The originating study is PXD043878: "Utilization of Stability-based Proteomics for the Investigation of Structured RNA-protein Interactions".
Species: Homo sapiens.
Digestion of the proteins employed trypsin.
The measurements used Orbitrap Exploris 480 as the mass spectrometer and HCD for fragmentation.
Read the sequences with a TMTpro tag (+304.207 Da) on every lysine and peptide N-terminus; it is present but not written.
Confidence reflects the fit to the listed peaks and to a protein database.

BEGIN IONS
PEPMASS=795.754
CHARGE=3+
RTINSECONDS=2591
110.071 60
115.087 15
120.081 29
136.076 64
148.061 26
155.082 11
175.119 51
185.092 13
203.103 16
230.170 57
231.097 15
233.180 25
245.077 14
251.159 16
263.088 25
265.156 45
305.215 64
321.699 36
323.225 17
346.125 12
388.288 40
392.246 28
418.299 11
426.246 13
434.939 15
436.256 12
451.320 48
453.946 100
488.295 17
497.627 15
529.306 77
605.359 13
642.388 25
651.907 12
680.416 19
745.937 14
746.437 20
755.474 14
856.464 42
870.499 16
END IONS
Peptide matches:
1. SHLIDKGMLTSTTEDE (99%)
Share of listed intensity explained: 45%; Bonds covered: 10 of 15; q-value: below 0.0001; Protein match: Phosphatidate cytidylyltransferase 2 (CDS2, O95674); Position in protein: 430-445; Organism: Homo sapiens; Observed mass: 2384.240 Da; Order not fixed by the main ion series: L9-E14
Assignments: 110.071 -> Imm-H, 148.061 -> y1, 245.077 -> y2-H2O, 263.088 -> y2, 265.156 -> b2 2+, 305.215 -> cleaved tag, 321.699 -> b3 2+, 346.125 -> internal-TED, 392.246 -> b1, 529.306 -> b2, 605.359 -> internal-DKG, 642.388 -> b3, 651.907 -> b6 2+, 680.416 -> b7 2+, 745.937 -> b8 2+, 746.437 -> b8 2+ isotope, 755.474 -> b4, 870.499 -> b5